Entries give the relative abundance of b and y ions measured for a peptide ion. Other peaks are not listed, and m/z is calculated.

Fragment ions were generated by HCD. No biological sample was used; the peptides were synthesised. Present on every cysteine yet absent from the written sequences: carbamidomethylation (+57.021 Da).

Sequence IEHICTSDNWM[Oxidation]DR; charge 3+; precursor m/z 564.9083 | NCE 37
175.119 38 y(1)
219.094 1 y(3) 2+
243.134 6 b(2)
247.142 1 b(4) 2+
290.146 24 y(2)
312.134 3 y(4) 2+
327.157 3 b(5) 2+
380.193 100 b(3)
437.181 47 y(3)
478.711 1 b(8) 2+
493.277 23 b(4)
623.261 24 y(4)
628.772 1 b(10) 2+
653.308 11 b(5)
737.304 12 y(5)
754.355 4 b(6)
852.331 7 y(6)
939.362 3 y(7)
956.414 5 b(8)
1040.410 1 y(8)
1070.457 3 b(9)
1200.441 1 y(9)

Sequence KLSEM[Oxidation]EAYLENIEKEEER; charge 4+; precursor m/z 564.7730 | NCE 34
175.119 83 y(1)
242.186 16 b(2)
303.152 14 b(5) 2+
304.162 33 y(2)
345.674 5 y(5) 2+
367.673 18 b(6) 2+
433.204 15 y(3)
458.261 33 b(4)
466.738 12 y(7) 2+
523.759 40 y(8) 2+
562.247 36 y(4)
588.281 62 y(9) 2+
605.296 40 b(5)
644.823 86 y(10) 2+
690.342 46 y(5)
726.354 100 y(11) 2+
734.339 72 b(6)
761.873 13 y(12) 2+
805.376 33 b(7)
819.384 79 y(6)
932.468 20 y(7)
1046.511 21 y(8)
1175.554 18 y(9)

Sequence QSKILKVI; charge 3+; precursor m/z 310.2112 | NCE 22
132.102 65 y(1)
216.098 10 b(2)
231.170 37 y(2)
344.193 39 b(3)
359.265 100 y(3)
399.266 75 b(7) 2+
400.784 29 y(7) 2+
472.349 57 y(4)

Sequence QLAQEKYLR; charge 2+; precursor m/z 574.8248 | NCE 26
175.119 27 y(1)
242.150 27 b(2)
288.203 7 y(2)
313.187 22 b(3)
451.266 19 y(3)
454.253 35 y(7) 2+
510.795 14 y(8) 2+
579.361 21 y(4)
708.404 32 y(5)
836.462 28 y(6)
907.500 100 y(7)

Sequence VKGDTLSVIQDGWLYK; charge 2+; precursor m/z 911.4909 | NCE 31
147.113 45 y(1)
228.171 49 b(2)
285.192 4 b(3)
310.176 98 y(2)
400.219 38 b(4)
423.260 43 y(3)
501.267 16 b(5)
521.301 5 b(10) 2+
609.340 10 y(4)
614.351 38 b(6)
666.361 91 y(5)
701.383 30 b(7)
781.388 37 y(6)
800.451 39 b(8)
861.957 69 y(15) 2+
909.446 59 y(7)
913.535 28 b(9)
1022.531 86 y(8)
1121.599 37 y(9)
1156.621 10 b(11)
1208.631 100 y(10)
1213.642 25 b(12)
1321.715 36 y(11)
1422.763 15 y(12)
1594.811 46 y(14)

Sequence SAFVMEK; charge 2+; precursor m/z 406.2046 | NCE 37
147.113 75 y(1)
159.076 54 b(2)
276.155 62 y(2)
306.145 8 b(3)
407.196 100 y(3)
506.264 40 y(4)
653.333 25 y(5)
724.370 3 y(6)

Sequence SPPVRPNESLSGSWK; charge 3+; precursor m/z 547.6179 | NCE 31
147.113 4 y(1)
185.092 11 b(2)
282.145 1 b(3)
333.192 4 y(2)
339.184 1 y(6) 2+
420.224 1 y(3)
439.230 1 b(8) 2+
477.246 2 y(4)
482.746 1 b(9) 2+
537.314 1 b(5)
539.288 1 b(10) 2+
552.770 1 y(10) 2+
564.278 4 y(5)
611.315 1 b(12) 2+
630.820 2 y(11) 2+
677.362 1 y(6)
680.354 4 y(12) 2+
728.881 100 y(13) 2+
748.410 1 b(7)
764.394 1 y(7)
777.407 2 y(14) 2+
877.453 1 b(8)
964.485 1 b(9)
1007.479 1 y(9)
1077.569 1 b(10)
1104.532 1 y(10)

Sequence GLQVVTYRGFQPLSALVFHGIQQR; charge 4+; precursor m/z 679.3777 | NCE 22
171.113 21 b(2)
175.119 3 y(1)
299.171 56 b(3)
398.240 32 b(4)
443.238 2 y(7) 2+
459.264 3 b(8) 2+
489.281 8 y(13) 3+
492.772 2 y(8) 2+
497.308 16 b(5)
598.356 5 b(6)
601.342 5 y(5)
625.338 14 b(11) 2+
628.349 20 y(11) 2+
652.031 5 y(17) 3+
684.891 4 y(12) 2+
706.385 30 y(18) 3+
733.417 52 y(13) 2+
740.068 78 y(19) 3+
773.090 100 y(20) 3+
806.113 97 y(21) 3+
848.799 29 y(22) 3+
870.981 5 y(15) 2+
885.469 4 y(7)
899.492 5 y(16) 2+

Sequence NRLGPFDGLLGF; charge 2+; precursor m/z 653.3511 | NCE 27
166.086 24 y(1)
223.108 40 y(2)
271.151 5 b(2)
336.192 16 y(3)
384.235 3 b(3)
400.706 2 b(7) 2+
429.217 11 b(8) 2+
441.257 6 b(4)
449.276 1 y(4)
485.759 21 b(9) 2+
506.297 1 y(5)
542.301 8 b(10) 2+
570.812 7 b(11) 2+
621.324 1 y(6)
685.378 5 b(6)
800.405 11 b(7)
857.426 35 b(8)
865.445 2 y(8)
922.467 2 y(9)
970.510 100 b(9)
1035.551 2 y(10)
1083.595 42 b(10)
1140.616 13 b(11)

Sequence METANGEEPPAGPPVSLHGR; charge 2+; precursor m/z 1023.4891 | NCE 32
175.119 9 y(1)
232.140 11 y(2)
261.090 9 b(2)
362.138 6 b(3)
369.199 13 y(3)
544.304 8 y(11) 2+
569.315 6 y(5)
592.830 58 y(12) 2+
862.489 19 y(8)
919.511 25 y(9)
990.548 9 y(10)
1087.601 25 y(11)
1184.653 100 y(12)
1313.696 13 y(13)
1442.739 7 y(14)
1613.803 7 y(16)

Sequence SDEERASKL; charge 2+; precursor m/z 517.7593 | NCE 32
132.102 18 y(1)
203.066 59 b(2)
260.197 23 y(2)
332.109 9 b(3)
352.208 10 y(6) 2+
416.730 28 y(7) 2+
452.212 19 b(8) 2+
474.243 24 y(8) 2+
574.367 13 y(5)
617.253 18 b(5)
688.290 28 b(6)
703.410 30 y(6)
775.322 100 b(7)
832.452 55 y(7)
903.417 56 b(8)
947.479 21 y(8)